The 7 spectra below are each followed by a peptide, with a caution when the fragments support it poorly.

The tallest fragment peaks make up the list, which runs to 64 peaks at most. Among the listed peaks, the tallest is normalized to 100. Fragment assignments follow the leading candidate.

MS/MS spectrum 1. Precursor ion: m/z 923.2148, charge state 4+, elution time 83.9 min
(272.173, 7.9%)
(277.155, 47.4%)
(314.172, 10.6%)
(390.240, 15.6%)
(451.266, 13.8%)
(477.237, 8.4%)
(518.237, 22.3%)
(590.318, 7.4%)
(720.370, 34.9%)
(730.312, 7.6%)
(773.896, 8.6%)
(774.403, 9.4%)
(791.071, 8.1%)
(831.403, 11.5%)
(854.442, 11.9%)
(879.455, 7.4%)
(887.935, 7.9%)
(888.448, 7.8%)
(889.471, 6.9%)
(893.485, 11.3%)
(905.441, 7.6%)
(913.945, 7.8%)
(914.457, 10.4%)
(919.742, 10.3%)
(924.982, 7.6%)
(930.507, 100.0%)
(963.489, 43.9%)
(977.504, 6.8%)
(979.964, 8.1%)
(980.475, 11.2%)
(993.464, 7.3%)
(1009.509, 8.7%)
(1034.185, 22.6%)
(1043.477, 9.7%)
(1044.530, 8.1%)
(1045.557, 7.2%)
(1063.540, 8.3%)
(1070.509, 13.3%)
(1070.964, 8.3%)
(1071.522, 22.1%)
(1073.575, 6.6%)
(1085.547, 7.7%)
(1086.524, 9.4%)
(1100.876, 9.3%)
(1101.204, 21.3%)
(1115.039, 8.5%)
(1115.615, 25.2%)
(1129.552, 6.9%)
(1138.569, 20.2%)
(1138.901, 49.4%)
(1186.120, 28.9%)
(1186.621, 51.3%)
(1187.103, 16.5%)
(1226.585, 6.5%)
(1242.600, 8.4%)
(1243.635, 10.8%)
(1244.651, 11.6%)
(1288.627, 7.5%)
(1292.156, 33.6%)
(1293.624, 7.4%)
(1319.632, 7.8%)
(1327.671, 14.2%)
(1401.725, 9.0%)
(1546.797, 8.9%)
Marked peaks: 451.266 = y3; 720.370 = y6; 930.507 = y8; 1115.615 = y10; 1546.797 = y13; 773.896 = y13²⁺; 831.403 = y14²⁺; 1186.120 = y20²⁺; 791.071 = y20³⁺; 1243.635 = y21²⁺; 1292.156 = y22²⁺; 1327.671 = y23²⁺; 963.489 = y25³⁺; 1034.185 = y27³⁺; 1100.876 = y29³⁺; 1138.569 = y30³⁺; 277.155 = b2; 390.240 = b3; 590.318 = b5; 1319.632 = b12; 1063.540 = b19-H2O²⁺; 314.172 = internal-LAE; 518.237 = internal-PDPHA; 774.403 = y13²⁺ isotope; 1101.204 = y29³⁺ isotope; 1138.901 = y30³⁺ isotope; 1186.621 = y20²⁺ isotope
Peptide call: YILAEPDPHAPDPEKLELDC(+71.04)WAGKPIPGDLYR [high, 90%]
Mods: propionamide on C20
Explained intensity: 66%
Species: Homo sapiens

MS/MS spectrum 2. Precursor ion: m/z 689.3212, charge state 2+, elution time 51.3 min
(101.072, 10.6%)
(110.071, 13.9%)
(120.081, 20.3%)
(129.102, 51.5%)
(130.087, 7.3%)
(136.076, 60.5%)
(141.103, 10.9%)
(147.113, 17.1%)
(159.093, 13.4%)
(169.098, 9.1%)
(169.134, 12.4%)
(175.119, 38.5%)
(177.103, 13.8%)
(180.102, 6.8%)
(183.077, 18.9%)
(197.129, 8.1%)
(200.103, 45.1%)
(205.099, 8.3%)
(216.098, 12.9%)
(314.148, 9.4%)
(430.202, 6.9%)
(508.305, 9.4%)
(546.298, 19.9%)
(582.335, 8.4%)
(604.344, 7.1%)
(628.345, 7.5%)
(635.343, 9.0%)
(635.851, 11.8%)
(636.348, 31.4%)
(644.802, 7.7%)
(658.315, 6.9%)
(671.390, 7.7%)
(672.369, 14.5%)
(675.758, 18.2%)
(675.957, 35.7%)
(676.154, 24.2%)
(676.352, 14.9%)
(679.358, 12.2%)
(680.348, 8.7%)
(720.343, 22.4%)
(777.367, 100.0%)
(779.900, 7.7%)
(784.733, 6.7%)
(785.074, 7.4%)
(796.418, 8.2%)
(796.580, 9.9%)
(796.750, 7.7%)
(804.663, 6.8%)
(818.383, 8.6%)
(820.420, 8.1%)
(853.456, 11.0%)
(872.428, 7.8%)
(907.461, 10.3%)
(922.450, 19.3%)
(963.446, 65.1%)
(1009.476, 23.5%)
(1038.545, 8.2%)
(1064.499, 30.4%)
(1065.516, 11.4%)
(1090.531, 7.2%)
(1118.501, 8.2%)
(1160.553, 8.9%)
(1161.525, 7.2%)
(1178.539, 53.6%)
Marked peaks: 175.119 = y1; 546.298 = y5; 720.343 = y6; 777.367 = y7; 963.446 = y8; 1064.499 = y9; 1178.539 = y10; 200.103 = b2; 314.148 = b3; 644.802 = y11-H2O²⁺; 183.077 = b2-NH3; 101.072 = imm(Q); 159.093 = imm(W)
Peptide call: AQNTWGC(+71.04)GNSLR [very high, 99%]
Mods: propionamide on C7
Explained intensity: 39%
Species: Homo sapiens

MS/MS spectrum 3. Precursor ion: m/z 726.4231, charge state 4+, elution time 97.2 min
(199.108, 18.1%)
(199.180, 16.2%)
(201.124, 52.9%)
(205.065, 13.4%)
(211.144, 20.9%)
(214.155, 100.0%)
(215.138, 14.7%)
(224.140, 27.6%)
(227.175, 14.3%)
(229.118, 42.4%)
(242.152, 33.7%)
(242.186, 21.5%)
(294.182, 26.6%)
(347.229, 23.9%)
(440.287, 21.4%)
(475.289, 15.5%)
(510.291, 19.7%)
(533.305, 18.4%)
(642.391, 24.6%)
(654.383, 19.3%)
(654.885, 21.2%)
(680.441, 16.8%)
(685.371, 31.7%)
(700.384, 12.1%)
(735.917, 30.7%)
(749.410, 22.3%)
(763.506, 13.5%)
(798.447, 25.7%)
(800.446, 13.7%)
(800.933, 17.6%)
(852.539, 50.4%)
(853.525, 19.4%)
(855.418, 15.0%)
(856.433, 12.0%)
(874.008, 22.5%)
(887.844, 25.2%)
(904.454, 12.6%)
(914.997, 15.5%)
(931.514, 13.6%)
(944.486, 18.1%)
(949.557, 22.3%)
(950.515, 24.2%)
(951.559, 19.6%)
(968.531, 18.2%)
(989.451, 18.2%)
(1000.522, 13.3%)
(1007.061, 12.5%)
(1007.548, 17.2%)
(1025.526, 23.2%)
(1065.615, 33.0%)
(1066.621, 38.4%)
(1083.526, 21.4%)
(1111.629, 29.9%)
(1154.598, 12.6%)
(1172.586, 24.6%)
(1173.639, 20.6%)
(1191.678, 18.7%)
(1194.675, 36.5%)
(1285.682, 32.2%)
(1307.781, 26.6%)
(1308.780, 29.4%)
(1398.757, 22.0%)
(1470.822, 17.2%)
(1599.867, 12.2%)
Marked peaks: 347.229 = y3; 1066.621 = y9; 1194.675 = y10; 1307.781 = y11; 654.383 = y11²⁺; 1470.822 = y12; 735.917 = y12²⁺; 1599.867 = y13; 800.446 = y13²⁺; 1111.629 = y19²⁺; 887.844 = y23³⁺; 242.152 = b2; 798.447 = b14²⁺; 224.140 = b2-H2O; 214.155 = a2; 440.287 = internal-PTLK; 510.291 = internal-PILAD; 654.885 = y11²⁺ isotope; 1308.780 = y11 isotope
Peptide call: QLPTLKPILADIEYLQDQHLLLTVK [high, 90%]
Mods: none
Explained intensity: 37%
Species: Homo sapiens

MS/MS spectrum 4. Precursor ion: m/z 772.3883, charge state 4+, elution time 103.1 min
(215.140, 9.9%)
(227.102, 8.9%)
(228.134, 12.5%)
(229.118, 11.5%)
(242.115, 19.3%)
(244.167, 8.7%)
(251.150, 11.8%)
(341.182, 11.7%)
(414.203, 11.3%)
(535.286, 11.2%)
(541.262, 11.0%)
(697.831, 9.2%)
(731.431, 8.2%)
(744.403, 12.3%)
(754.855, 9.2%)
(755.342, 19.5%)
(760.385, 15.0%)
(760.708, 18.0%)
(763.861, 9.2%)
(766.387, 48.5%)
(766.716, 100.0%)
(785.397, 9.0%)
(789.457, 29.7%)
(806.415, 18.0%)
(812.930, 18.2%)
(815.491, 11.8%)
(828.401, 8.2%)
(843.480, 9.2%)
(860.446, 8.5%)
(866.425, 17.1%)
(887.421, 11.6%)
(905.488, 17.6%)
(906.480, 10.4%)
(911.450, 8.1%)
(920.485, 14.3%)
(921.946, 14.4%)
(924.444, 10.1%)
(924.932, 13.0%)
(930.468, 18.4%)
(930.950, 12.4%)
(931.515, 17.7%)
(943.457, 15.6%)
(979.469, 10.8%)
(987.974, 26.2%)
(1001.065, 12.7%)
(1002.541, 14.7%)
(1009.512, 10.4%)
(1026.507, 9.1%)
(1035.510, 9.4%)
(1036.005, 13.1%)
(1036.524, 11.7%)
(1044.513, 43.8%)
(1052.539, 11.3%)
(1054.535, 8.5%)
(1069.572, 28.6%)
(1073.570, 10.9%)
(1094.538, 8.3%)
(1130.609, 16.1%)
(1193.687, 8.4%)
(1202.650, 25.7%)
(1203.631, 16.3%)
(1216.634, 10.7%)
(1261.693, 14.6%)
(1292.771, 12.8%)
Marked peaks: 244.167 = y2; 744.403 = y7; 843.480 = y8; 1069.572 = y10; 535.286 = y10²⁺; 1216.634 = y11; 1026.507 = b8; 1052.539 = y10-NH3
Peptide call: IATWLFYMSDVSAGGATVFPEVGASVWPK [low, 60%]; alternatively something else [low, 40%]

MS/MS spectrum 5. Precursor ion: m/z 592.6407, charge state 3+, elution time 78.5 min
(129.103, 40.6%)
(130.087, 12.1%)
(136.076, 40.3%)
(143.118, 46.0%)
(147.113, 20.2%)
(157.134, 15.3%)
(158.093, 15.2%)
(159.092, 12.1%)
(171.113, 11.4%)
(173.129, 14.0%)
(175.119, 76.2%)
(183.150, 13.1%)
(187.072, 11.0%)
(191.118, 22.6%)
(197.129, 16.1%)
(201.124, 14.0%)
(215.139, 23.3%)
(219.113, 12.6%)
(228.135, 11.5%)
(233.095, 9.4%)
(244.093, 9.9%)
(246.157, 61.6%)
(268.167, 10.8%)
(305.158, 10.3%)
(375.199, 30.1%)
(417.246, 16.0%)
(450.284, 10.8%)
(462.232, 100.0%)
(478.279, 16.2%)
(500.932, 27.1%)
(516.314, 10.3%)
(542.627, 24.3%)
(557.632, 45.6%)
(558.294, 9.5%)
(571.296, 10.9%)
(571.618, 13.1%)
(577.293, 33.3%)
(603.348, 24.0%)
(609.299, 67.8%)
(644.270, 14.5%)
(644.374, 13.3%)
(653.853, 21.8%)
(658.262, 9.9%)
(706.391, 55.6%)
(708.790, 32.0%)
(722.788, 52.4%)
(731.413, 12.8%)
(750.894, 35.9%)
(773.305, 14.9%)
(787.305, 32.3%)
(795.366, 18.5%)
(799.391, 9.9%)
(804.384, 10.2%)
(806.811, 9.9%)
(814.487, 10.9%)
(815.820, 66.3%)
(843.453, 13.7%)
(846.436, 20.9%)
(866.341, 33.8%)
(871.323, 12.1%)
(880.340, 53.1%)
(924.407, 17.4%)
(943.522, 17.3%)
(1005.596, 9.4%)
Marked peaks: 175.119 = y1; 417.246 = y3; 516.314 = y4; 603.348 = y5; 731.413 = y6; 846.436 = y7; 158.093 = y1-NH3; 215.139 = a2
Peptide call: EIC(+71.04)ELTGIDQSVLER [high, 90%]
Mods: propionamide on C3
Explained intensity: 13%
Species: Homo sapiens

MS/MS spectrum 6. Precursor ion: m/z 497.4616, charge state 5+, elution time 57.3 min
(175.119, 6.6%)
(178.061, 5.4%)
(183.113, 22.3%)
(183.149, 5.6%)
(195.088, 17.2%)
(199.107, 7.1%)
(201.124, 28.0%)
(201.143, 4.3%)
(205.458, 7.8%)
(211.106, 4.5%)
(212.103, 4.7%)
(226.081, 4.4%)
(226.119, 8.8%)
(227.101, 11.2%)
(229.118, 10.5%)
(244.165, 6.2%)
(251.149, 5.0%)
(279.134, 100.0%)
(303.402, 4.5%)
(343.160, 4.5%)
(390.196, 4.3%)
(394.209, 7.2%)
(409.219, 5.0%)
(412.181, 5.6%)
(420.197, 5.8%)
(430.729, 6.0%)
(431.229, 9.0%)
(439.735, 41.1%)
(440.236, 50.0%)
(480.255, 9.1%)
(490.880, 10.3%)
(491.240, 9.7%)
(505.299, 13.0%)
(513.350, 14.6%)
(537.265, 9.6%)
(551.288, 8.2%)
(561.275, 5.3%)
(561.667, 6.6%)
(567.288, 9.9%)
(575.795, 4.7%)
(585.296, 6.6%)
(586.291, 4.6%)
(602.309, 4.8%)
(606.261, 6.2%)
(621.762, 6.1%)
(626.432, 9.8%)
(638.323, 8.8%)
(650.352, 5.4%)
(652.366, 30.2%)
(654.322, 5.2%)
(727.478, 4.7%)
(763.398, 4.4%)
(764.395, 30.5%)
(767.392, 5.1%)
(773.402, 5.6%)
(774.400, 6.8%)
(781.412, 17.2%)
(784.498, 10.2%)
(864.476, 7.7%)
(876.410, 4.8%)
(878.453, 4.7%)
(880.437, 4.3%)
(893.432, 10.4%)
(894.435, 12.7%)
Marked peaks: 244.165 = y2; 513.350 = y4; 626.432 = y5; 727.478 = y6; 784.498 = y7; 195.088 = b2; 420.197 = b4; 491.240 = b5; 606.261 = b6
Peptide call: GHPQADENLGHLGGASGTGTLLRPK [high, 90%]
Mods: none
Explained intensity: 12%
Species: Homo sapiens

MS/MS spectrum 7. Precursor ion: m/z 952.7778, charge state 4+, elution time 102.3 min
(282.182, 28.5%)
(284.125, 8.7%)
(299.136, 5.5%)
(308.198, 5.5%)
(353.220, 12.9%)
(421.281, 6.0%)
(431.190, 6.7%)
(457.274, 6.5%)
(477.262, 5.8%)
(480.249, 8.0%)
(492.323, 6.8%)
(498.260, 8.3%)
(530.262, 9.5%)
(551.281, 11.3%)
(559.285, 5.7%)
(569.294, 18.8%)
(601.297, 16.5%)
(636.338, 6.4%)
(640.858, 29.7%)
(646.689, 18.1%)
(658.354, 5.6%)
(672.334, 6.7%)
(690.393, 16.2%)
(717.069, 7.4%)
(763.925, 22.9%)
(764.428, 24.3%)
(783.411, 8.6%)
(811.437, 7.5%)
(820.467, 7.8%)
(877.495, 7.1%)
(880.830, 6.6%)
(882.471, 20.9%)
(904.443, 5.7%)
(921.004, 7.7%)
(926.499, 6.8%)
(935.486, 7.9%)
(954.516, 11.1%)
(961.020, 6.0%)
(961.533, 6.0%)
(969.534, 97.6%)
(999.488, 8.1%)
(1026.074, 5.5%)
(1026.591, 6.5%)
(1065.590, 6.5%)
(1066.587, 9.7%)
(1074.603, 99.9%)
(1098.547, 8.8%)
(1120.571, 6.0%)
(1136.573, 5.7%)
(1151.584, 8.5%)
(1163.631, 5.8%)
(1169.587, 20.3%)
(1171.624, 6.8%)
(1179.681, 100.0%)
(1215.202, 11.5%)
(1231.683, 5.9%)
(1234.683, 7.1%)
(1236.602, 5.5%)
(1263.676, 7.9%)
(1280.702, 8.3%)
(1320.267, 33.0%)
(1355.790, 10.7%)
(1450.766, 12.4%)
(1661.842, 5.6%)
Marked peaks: 1280.702 = y12; 640.858 = y12²⁺; 690.393 = y13²⁺; 763.925 = y14²⁺; 820.467 = y15²⁺; 877.495 = y16²⁺; 921.004 = y17²⁺; 969.534 = y18²⁺; 646.689 = y18³⁺; 1026.074 = y19²⁺; 1074.603 = y20²⁺; 1179.681 = y22²⁺; 1215.202 = y23²⁺; 1320.267 = y25²⁺; 1355.790 = y26²⁺; 498.260 = b5; 569.294 = b6; 999.488 = b10; 1098.547 = b11; 1169.587 = b12; 1450.766 = b15; 1065.590 = y10-NH3; 1263.676 = y12-NH3; 961.020 = y18-NH3²⁺; 480.249 = b5-H2O; 551.281 = b6-H2O; 1151.584 = b12-H2O; 282.182 = internal-PAL; 284.125 = internal-PAD; 299.136 = internal-PSN; 308.198 = internal-PLP; 353.220 = internal-PALA; 421.281 = internal-PLPI; 492.323 = internal-PLAPL; 530.262 = internal-PADFV; 559.285 = internal-PSNLF; 601.297 = internal-PADFVA; 658.354 = internal-PSNLFV; 764.428 = y14²⁺ isotope
Peptide call: SEPALAPADFVAPLAPLPIPSNLFVPTPVSSVRPQGR [high, 90%]
Mods: none
Explained intensity: 80%
Species: Homo sapiens

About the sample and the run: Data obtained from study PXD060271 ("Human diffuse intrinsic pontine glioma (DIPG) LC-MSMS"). The biological material was derived from Homo sapiens. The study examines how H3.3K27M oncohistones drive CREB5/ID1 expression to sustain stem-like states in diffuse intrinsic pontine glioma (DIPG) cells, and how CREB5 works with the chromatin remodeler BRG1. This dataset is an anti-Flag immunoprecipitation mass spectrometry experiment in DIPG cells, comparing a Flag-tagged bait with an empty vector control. Digestion was done with trypsin. The instrument in this experiment was Q Exactive HF; ions were fragmented by HCD.